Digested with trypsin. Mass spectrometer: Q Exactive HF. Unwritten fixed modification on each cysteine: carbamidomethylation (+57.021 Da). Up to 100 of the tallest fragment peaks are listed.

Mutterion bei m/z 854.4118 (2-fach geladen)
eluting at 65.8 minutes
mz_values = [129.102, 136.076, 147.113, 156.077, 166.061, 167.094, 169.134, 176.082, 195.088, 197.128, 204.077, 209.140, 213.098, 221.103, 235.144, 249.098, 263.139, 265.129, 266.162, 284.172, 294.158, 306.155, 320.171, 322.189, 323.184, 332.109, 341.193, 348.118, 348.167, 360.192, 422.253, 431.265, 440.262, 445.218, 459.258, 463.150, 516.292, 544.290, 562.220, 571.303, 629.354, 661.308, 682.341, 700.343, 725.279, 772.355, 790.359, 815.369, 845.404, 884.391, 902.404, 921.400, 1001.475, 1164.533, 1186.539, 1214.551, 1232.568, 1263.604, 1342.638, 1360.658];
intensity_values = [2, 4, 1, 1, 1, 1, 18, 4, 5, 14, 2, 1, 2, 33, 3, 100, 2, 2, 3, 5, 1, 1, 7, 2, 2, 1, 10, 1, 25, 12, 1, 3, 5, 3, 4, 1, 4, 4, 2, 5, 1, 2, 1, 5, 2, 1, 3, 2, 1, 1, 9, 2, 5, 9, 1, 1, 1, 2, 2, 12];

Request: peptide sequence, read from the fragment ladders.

The 2+ precursor at m/z 854.4118 corresponds to a neutral mass of 1706.809 Da.

y series from the C-terminal end, starting value H2O + H+ (19.018):
y1 147.113: +128.095 = K
y2 284.172: +137.059 = H
y3 341.193: +57.021 = G
y4 440.262: +99.069 = V
y5 571.303: +131.041 = M
y6 700.343: +129.040 = E
y7 815.369: +115.026 = D
y8 902.404: +87.035 = S
y9 1001.475: +99.071 = V
y10 1164.533: +163.058 = Y
y11 1263.604: +99.071 = V
y12 1360.658: +97.054 = P
Taking the last y ion from MH+ leaves 347.16 = residues left unassigned

b series, N-terminal end first, starting from the mass of a proton (1.007):
b2 249.098: +248.091 = a gap consistent with M(+15.99) + T
b3 348.167: +99.069 = V
b4 445.218: +97.051 = P
b5 544.290: +99.072 = V

These steps get as far as [248.091]VPVYVSDEMVGHK, leaving the gaps open.

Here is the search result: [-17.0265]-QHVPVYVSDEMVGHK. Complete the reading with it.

248.091 Da is [-17.0265]-QH, whose residues add up to 248.091.
Its calculated mass is 1706.809 Da, and the precursor gives 1706.809.

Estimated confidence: 0.99
Identified fragments:
129.102,y1-H2O
136.076,imm(Y)
147.113,y1
167.094,internal-GH-CO
169.134,internal-VP-CO
195.088,internal-GH
197.128,internal-VP
221.103,a2
235.144,internal-VY-CO
249.098,b2
263.139,internal-VY
266.162,y2-H2O
284.172,y2
294.158,internal-VGH
320.171,a3
323.184,y3-H2O
332.109,internal-SDE
341.193,y3
348.167,b3
360.192,internal-PVY
422.253,y4-H2O
440.262,y4
445.218,b4
459.258,internal-VPVY
463.150,internal-SDEM
516.292,a5
544.290,b5
571.303,y5
682.341,y6-H2O
700.343,y6
772.355,b14-H2O²⁺
815.369,y7
845.404,precursor-H2O²⁺
884.391,y8-H2O
902.404,y8
1001.475,y9
1164.533,y10
1263.604,y11
1342.638,y12-H2O
1360.658,y12